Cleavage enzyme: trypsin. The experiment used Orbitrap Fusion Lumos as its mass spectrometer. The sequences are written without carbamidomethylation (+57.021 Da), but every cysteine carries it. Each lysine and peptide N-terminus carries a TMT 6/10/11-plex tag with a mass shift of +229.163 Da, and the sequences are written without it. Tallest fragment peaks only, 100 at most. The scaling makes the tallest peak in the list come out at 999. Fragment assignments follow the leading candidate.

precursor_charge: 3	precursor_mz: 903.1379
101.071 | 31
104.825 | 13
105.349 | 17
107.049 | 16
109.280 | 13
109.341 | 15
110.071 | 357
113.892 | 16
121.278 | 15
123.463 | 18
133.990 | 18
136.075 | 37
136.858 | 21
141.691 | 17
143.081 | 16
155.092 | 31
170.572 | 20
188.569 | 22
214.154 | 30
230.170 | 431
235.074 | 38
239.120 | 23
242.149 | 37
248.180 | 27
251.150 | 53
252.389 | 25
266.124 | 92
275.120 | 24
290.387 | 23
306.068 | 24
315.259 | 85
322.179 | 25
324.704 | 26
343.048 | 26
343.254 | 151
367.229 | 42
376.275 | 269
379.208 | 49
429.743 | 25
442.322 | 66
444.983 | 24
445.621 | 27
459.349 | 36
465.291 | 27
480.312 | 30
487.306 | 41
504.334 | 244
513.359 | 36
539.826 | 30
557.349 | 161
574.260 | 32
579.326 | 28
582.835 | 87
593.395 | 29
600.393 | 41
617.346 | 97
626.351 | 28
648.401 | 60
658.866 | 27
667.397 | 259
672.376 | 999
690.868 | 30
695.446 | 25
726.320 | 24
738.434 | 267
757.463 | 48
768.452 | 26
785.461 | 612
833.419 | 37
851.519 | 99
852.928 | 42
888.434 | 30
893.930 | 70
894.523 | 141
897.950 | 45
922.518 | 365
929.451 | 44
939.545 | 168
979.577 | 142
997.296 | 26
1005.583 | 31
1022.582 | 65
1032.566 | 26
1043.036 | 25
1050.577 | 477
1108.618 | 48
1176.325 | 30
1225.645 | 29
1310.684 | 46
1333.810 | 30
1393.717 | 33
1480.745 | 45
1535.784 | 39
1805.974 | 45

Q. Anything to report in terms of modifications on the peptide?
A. Yes. To be listed: oxidation on M10.

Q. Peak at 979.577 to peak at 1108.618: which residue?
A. The peaks are 129.041 apart, matching glutamate (E) with residue mass 129.043.

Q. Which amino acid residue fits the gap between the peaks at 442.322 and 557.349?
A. The two peaks differ by 115.027; this matches aspartate (D), residue mass 115.027.

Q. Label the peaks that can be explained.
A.
Imm-Q	101.071
Imm-H	110.071
Imm-Y	136.075
int. QL-CO	214.154
tag ion	230.170
int. SM[Oxidation]	235.074
int. QL	242.149
int. LH	251.150
int. HQ	266.124
a1	315.259
b1	343.254
y1	376.275
int. LHQ	379.208
b2	442.322
y2-NH3	487.306
y2	504.334
b3	557.349
y3	667.397
b4	672.376
y4	738.434
a5	757.463
b5	785.461
y5	851.519
a6	894.523
b6	922.518
y7	979.577
a7	1022.582
b7-H2O	1032.566
b7	1050.577
y8	1108.618
y10	1310.684
y11-CH4SO	1393.717
y12-CH4SO	1480.745
b12-CH4SO	1535.784

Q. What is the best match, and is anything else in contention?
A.
- LVDDLHQLSM[Oxidation]SDEGALAYQK, probability 99%

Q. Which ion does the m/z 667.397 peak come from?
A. It is y3 at m/z 667.397: the last 3 residues (YQK), charge 1+.

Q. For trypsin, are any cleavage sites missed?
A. There are none.

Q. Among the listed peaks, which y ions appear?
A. y1, y2, y3, y4, y5, y7, y8 and y10.

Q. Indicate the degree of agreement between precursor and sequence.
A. Compared with the calculated m/z (903.1386), the error amounts to -0.8 ppm.